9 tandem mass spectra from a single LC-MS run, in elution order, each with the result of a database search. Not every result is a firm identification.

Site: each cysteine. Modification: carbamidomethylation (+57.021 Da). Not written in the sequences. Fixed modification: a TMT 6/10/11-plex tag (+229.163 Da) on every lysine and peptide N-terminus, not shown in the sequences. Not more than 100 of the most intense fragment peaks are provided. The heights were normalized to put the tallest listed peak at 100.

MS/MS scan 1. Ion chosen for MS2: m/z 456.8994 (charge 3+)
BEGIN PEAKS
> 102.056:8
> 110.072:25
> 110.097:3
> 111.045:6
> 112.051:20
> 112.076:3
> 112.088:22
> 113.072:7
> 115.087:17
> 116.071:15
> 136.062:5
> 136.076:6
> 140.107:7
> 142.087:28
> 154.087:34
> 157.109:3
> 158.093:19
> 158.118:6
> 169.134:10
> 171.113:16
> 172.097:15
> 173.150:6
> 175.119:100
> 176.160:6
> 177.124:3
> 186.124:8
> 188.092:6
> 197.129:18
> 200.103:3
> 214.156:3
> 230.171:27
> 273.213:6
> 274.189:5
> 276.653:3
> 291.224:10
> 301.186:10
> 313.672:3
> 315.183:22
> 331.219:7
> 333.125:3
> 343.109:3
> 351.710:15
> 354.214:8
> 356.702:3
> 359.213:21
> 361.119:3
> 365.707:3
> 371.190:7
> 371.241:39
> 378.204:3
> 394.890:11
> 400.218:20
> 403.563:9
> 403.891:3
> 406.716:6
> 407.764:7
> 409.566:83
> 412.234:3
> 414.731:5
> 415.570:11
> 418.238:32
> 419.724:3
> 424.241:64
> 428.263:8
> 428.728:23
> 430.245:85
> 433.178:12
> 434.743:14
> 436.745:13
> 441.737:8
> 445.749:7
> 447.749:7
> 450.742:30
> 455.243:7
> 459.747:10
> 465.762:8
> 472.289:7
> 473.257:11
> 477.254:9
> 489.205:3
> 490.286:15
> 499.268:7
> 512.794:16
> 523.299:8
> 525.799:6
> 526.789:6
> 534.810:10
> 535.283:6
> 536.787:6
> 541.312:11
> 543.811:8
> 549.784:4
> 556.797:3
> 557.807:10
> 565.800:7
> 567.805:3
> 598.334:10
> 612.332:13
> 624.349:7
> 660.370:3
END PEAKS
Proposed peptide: ENRTS[Phospho]TPVR
Certainty: fair
Next best: ENRT[Phospho]STPVR [speculative]
Explained peaks, taking the likeliest candidate:
- y1, 175.119
- y2, 274.189
- y3, 371.241
- y3²⁺, 186.124
- y4, 472.289
- b1, 359.213
- b2, 473.257
- b3²⁺, 315.183
- b4²⁺, 365.707
- y1-H2O, 157.109
- y1-NH3, 158.093
- y3-NH3, 354.214
- y5-H3PO4, 541.312
- b2-H2O, 455.243
- b3-NH3, 612.332
- b4-H2O²⁺, 356.702
- b5-H3PO4²⁺, 400.218
- b6-H3PO4²⁺, 450.742
- b7-H3PO4²⁺, 499.268
- a1, 331.219
- parent-H3PO4³⁺, 424.241
- immonium E, 102.056
- immonium R-NH3, 112.088
- tag ion, 230.171

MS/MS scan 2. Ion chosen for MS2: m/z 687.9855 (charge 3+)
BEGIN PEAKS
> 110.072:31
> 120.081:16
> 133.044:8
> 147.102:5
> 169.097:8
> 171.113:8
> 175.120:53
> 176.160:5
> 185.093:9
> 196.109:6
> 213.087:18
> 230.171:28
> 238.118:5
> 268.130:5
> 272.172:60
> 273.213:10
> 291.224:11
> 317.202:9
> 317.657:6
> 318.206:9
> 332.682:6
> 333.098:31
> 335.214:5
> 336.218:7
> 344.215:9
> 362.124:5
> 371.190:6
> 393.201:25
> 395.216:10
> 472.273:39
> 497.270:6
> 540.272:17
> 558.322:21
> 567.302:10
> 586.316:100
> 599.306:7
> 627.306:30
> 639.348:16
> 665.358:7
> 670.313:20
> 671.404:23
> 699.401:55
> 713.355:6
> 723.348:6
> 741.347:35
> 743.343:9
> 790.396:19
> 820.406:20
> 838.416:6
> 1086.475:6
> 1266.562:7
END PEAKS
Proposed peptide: GGQNLPTSCPASHSS[Phospho]PR
Certainty: fair
Next best: GGQNLPTSCPAS[Phospho]HSSPR [speculative]; GGQNLPTSCPASHS[Phospho]SPR [speculative]
Explained peaks, taking the likeliest candidate:
- y1, 175.120
- y2, 272.172
- b2, 344.215
- b3, 472.273
- b4, 586.316
- b5, 699.401
- y8-H3PO4, 820.406
- a4, 558.322
- a5, 671.404
- PA internal, 169.097
- immonium H, 110.072
- immonium C(cam), 133.044
- tag ion, 230.171

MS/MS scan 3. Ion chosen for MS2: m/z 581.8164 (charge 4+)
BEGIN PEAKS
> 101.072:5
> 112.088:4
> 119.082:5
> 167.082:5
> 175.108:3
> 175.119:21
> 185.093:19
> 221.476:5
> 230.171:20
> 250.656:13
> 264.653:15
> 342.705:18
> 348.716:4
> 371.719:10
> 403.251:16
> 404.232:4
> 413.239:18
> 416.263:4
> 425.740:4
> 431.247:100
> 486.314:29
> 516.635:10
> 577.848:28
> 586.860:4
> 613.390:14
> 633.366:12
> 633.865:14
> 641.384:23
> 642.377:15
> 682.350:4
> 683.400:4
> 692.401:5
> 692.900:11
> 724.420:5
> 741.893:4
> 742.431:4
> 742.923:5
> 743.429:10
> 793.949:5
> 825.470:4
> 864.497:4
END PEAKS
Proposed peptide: GGSPLTTTQGGS[Phospho]PTKLQR
Certainty: fair
Next best: GGSPLTTT[Phospho]QGGSPTKLQR [speculative]
Explained peaks, taking the likeliest candidate:
- y1, 175.119
- y3, 416.263
- y6²⁺, 486.314
- b3, 431.247
- b5, 641.384
- b6, 742.431
- y9-H3PO4²⁺, 577.848
- y10-NH3²⁺, 682.350
- y11-H3PO4²⁺, 692.401
- y12-H3PO4²⁺, 742.923
- b3-H2O, 413.239
- b6-H2O, 724.420
- b7-H2O, 825.470
- a3, 403.251
- a5, 613.390
- SP-H2O internal, 167.082
- SP internal, 185.093
- immonium Q, 101.072
- immonium R-NH3, 112.088
- tag ion, 230.171

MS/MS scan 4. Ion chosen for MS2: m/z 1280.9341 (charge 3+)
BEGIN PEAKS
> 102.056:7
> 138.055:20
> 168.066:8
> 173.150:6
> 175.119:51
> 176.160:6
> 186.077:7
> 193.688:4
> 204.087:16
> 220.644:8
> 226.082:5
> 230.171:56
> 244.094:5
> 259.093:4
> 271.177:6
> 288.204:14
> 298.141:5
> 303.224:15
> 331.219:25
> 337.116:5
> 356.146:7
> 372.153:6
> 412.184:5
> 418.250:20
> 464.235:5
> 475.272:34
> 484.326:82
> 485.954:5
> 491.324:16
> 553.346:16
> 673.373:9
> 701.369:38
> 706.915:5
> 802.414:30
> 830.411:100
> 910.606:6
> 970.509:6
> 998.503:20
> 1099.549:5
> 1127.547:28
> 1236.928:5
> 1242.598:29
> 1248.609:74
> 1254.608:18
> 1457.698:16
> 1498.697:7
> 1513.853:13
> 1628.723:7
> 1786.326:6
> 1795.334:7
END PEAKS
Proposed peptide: TSGPEEPAENQEETENEETSTNEAKS[Phospho]PVLR
Certainty: firm
PTMs: phosphorylation on S26 | Order taken from the database: P4-E5, P7-A8, N10-E12, E13-S26, P27-V28
Explained peaks:
- y1, 175.119
- y2, 288.204
- y4, 484.326
- b1, 331.219
- b2, 418.250
- b3, 475.272
- b5, 701.369
- b6, 830.411
- b8, 998.503
- b9, 1127.547
- b12, 1498.697
- y2-NH3, 271.177
- y5-H3PO4, 553.346
- y6-H3PO4, 910.606
- y7-H3PO4²⁺, 491.324
- y11-H3PO4²⁺, 706.915
- y12-H3PO4, 1513.853
- a1, 303.224
- a5, 673.373
- a6, 802.414
- a8, 970.509
- a9, 1099.549
- EN-H2O internal, 226.082
- EN internal, 244.094
- EE internal, 259.093
- EPA internal, 298.141
- PEE internal, 356.146
- ENQ internal, 372.153
- PAEN internal, 412.184
- immonium E, 102.056
- tag ion, 230.171

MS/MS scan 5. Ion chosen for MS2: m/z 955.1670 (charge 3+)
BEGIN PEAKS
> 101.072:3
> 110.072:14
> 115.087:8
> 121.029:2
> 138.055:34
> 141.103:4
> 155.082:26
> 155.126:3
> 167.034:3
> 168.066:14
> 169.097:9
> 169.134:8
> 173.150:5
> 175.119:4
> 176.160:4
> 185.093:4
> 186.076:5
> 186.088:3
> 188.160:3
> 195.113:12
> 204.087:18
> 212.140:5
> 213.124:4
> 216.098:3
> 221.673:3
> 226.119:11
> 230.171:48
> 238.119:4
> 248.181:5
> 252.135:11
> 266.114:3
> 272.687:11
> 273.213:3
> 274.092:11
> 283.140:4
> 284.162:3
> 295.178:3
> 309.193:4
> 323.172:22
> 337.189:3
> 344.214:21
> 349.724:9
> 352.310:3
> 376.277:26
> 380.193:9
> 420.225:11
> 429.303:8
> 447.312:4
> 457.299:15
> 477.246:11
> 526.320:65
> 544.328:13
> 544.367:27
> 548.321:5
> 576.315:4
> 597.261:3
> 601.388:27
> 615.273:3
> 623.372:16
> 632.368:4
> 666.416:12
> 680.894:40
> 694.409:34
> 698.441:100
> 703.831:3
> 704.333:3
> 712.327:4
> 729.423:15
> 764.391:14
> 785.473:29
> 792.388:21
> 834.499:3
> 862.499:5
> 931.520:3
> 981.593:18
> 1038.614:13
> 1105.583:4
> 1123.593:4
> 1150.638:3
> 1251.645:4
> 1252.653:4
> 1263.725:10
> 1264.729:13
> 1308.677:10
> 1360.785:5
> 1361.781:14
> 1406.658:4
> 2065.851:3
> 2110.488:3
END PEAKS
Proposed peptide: NLS[Phospho]PAPASSSQGPPPQGPVSPGPAK
Certainty: firm
PTMs: phosphorylation on S3 | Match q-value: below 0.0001 | Order taken from the database: S3-A5, P6-G12, P15-Q16, P18-V19
Explained peaks:
- y1, 376.277
- y2, 447.312
- y3, 544.367
- y3²⁺, 272.687
- y4, 601.388
- y5, 698.441
- y5²⁺, 349.724
- y6, 785.473
- y8, 981.593
- y9, 1038.614
- y11, 1263.725
- y11²⁺, 632.368
- y12, 1360.785
- y12²⁺, 680.894
- y13²⁺, 729.423
- b1, 344.214
- b2, 457.299
- b5, 792.388
- b12, 1406.658
- b3-H3PO4, 526.320
- b4-H3PO4, 623.372
- b5-H3PO4, 694.409
- b7-H3PO4, 862.499
- b10-H3PO4, 1123.593
- b11-H3PO4, 1251.645
- b12-H3PO4, 1308.677
- a2, 429.303
- a5, 764.391
- PA-CO internal, 141.103
- GP internal, 155.082
- PA internal, 169.097
- SP internal, 185.093
- QG internal, 186.088
- PP internal, 195.113
- SQ internal, 216.098
- PQ internal, 226.119
- GPP internal, 252.135
- QGP internal, 283.140
- PVS internal, 284.162
- PPQ internal, 323.172
- PAPA internal, 337.189
- QGPP internal, 380.193
- PPPQ internal, 420.225
- PPPQG internal, 477.246
- PPQGPV internal, 576.315
- immonium Q, 101.072
- tag ion, 230.171
- b11-H3PO4 isotope, 1252.653
- y11 isotope, 1264.729

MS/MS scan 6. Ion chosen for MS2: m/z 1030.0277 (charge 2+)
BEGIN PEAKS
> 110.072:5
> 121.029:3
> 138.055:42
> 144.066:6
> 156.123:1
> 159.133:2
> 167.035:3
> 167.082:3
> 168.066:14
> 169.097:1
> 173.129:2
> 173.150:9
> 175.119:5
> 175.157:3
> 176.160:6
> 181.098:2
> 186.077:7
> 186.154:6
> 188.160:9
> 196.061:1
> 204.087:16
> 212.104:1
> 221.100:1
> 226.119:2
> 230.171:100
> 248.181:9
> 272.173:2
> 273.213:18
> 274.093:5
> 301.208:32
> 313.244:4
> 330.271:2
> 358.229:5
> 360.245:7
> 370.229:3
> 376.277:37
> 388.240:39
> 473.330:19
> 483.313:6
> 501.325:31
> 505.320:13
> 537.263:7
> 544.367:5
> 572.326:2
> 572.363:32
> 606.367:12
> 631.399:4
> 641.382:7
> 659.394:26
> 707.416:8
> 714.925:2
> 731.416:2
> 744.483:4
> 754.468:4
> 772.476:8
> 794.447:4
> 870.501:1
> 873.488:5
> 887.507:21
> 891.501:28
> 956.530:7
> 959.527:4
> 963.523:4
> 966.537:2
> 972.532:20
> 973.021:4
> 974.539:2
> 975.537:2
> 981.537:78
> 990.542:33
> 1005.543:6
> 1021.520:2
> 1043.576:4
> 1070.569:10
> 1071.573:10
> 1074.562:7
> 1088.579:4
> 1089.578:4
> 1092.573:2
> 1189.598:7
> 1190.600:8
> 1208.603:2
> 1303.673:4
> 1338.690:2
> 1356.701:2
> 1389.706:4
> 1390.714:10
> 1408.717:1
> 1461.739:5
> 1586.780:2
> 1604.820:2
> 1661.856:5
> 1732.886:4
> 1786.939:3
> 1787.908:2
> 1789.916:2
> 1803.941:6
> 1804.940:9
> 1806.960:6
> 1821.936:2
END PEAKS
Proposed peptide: ASLASLDS[Phospho]NPSTTEK
Certainty: firm
PTMs: phosphorylation on S8 | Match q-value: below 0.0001 | Order taken from the database: none
Explained peaks:
- y1, 376.277
- y2, 505.320
- y3, 606.367
- y4, 707.416
- y5, 794.447
- y6, 891.501
- y7, 1005.543
- b1, 301.208
- b2, 388.240
- b3, 501.325
- b4, 572.363
- b5, 659.394
- b6, 772.476
- b7, 887.507
- y6-H2O, 873.488
- y8-H3PO4, 1074.562
- y9-H3PO4, 1189.598
- y11-H3PO4, 1389.706
- b2-H2O, 370.229
- b3-H2O, 483.313
- b5-H2O, 641.382
- b6-H2O, 754.468
- b8-H3PO4, 956.530
- b9-H3PO4, 1070.569
- a1, 273.213
- a2, 360.245
- a3, 473.330
- a4, 544.367
- a5, 631.399
- a6, 744.483
- parent-NH3²⁺, 1021.520
- NP internal, 212.104
- tag ion, 230.171
- b9-H3PO4 isotope, 1071.573
- y9-H3PO4 isotope, 1190.600

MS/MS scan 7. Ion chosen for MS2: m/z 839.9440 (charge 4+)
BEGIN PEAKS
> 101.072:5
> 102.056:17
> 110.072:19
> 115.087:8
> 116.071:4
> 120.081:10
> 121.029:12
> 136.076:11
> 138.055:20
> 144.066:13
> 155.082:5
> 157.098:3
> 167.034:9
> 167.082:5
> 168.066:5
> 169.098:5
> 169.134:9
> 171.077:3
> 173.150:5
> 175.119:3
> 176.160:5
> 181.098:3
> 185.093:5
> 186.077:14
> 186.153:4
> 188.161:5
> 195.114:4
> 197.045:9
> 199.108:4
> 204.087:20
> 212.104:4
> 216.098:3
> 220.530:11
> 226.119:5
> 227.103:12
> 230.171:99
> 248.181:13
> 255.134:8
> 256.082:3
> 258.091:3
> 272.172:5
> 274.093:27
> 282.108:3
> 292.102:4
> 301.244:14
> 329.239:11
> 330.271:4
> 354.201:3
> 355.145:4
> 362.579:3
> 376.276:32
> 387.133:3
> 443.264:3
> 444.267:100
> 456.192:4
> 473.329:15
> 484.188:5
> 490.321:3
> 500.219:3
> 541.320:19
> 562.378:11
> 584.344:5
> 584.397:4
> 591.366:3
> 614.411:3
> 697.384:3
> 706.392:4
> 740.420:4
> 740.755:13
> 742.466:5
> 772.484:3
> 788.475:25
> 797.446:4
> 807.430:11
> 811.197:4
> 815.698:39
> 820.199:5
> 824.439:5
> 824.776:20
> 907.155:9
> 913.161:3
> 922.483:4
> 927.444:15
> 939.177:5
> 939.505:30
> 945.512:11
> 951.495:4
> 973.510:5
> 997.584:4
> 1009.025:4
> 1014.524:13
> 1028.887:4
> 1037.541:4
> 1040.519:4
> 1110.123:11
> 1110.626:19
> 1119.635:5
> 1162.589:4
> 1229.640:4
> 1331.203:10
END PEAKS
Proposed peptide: VDPPCELPELEKPERGPS[Phospho]PESVK
Certainty: good
PTMs: phosphorylation on S18 | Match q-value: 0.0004 | Order taken from the database: P4-E6, L7-S18, P19-E20, S21-V22
Explained peaks:
- y1, 376.276
- y3, 562.378
- y5, 788.475
- b1, 329.239
- b2, 444.267
- b3, 541.320
- b6, 927.444
- y9-H3PO4²⁺, 584.344
- y11-H3PO4²⁺, 697.384
- y16-H3PO4²⁺, 1110.123
- a1, 301.244
- PPC internal, 355.145
- PCE internal, 387.133
- PPCE internal, 484.188
- PCEL internal, 500.219
- immonium E, 102.056
- tag ion, 230.171
- y16-H3PO4²⁺ isotope, 1110.626

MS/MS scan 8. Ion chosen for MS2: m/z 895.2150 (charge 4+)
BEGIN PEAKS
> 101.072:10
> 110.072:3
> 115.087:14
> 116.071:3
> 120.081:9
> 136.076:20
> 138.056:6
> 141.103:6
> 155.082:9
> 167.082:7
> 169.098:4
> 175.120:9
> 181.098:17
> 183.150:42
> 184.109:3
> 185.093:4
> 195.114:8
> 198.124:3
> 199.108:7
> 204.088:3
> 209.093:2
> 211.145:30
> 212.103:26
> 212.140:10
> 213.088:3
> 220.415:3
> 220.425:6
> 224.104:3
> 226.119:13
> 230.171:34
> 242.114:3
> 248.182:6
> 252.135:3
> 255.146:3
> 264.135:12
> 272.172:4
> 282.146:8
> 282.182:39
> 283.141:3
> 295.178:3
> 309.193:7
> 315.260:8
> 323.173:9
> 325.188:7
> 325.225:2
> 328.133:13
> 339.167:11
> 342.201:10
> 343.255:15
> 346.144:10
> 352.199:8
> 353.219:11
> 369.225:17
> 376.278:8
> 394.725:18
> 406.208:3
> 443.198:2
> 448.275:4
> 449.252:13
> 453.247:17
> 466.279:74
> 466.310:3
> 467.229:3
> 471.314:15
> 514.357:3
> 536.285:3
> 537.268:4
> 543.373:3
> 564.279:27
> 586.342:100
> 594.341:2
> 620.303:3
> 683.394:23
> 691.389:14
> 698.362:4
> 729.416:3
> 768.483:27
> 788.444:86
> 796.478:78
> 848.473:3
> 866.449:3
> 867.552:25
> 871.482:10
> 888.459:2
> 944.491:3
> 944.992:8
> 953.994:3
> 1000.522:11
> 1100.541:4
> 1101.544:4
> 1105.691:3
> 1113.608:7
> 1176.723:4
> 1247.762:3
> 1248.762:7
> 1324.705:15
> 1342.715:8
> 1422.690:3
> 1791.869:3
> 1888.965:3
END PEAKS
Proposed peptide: LQDPLVPIAAPTM[Oxidation]PPSGPQPNLET[Phospho]PPQPPPR
Certainty: firm
PTMs: oxidation on M13 and phosphorylation on T24 | Order taken from the database: V6-I8, P11-Q19, P20-T24
Explained peaks:
- y1, 175.120
- y2, 272.172
- y3, 369.225
- y4, 466.279
- y5, 594.341
- y6, 691.389
- y7, 788.444
- y7²⁺, 394.725
- y12, 1422.690
- b1, 343.255
- b2, 471.314
- b3, 586.342
- b4, 683.394
- b5, 796.478
- b8, 1105.691
- b9, 1176.723
- b10, 1247.762
- y2-NH3, 255.146
- y3-NH3, 352.199
- y4-NH3, 449.252
- y8-H3PO4, 871.482
- y9-H3PO4, 1000.522
- y10-H3PO4, 1113.608
- y12-H3PO4, 1324.705
- y18-H3PO4²⁺, 944.491
- a1, 315.260
- a5, 768.483
- AP-CO internal, 141.103
- GP internal, 155.082
- PS-H2O internal, 167.082
- AP internal, 169.098
- PT-H2O internal, 181.098
- PL-CO internal, 183.150
- PN-CO internal, 184.109
- PS internal, 185.093
- PP internal, 195.114
- PQ-CO internal, 198.124
- PT internal, 199.108
- PL internal, 211.145
- PN internal, 212.103
- DP internal, 213.088
- PSG-H2O internal, 224.104
- PQ internal, 226.119
- PSG internal, 242.114
- PPS-H2O internal, 264.135
- PPS internal, 282.146
- PIA internal, 282.182
- GPQ internal, 283.141
- PQP internal, 323.173
- PNL internal, 325.188
- PTM[Oxidation]-H2O internal, 328.133
- PPSG internal, 339.167
- PTM[Oxidation] internal, 346.144
- PIAA internal, 353.219
- PTM[Oxidation]P internal, 443.198
- QPNL internal, 453.247
- PSGPQ internal, 467.229
- PPSGPQ internal, 564.279
- immonium Q, 101.072
- tag ion, 230.171

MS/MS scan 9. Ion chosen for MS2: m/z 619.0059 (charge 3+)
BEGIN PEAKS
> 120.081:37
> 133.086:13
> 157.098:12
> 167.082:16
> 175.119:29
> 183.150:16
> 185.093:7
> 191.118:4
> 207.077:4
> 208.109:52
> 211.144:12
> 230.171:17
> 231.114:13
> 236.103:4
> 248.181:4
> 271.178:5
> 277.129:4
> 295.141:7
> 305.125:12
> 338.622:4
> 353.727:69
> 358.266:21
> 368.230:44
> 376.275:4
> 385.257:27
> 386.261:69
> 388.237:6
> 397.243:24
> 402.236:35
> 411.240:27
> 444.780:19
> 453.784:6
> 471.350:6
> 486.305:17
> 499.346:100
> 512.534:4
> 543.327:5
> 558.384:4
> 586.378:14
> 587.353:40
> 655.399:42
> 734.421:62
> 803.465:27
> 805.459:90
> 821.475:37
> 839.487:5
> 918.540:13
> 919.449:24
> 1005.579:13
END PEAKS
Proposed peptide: GVLSS[Phospho]PSLAFTTPIR
Certainty: firm
PTMs: phosphorylation on S5 | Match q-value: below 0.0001 | Order taken from the database: G1-V2, S5-P6, P13-I14
Explained peaks:
- y1, 175.119
- y3, 385.257
- y4, 486.305
- y5, 587.353
- y6, 734.421
- y7, 805.459
- y8, 918.540
- y9, 1005.579
- b2, 386.261
- b3, 499.346
- b4, 586.378
- y2-NH3, 271.178
- y3-NH3, 368.230
- b5-H3PO4, 655.399
- b7-H3PO4, 839.487
- b7-H2O, 919.449
- a2, 358.266
- a3, 471.350
- a4, 558.384
- PS-CO internal, 157.098
- PS-H2O internal, 167.082
- PI-CO internal, 183.150
- PS internal, 185.093
- PI internal, 211.144
- immonium F, 120.081
- tag ion, 230.171

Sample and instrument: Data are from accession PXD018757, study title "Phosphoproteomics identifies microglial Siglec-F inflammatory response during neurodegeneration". The material is from Mus musculus. Conditions of this sample: method: TMT labelled, phosphopeptide enrichment, LC-MS/MS. Proteolytic enzyme: trypsin. These are HCD spectra.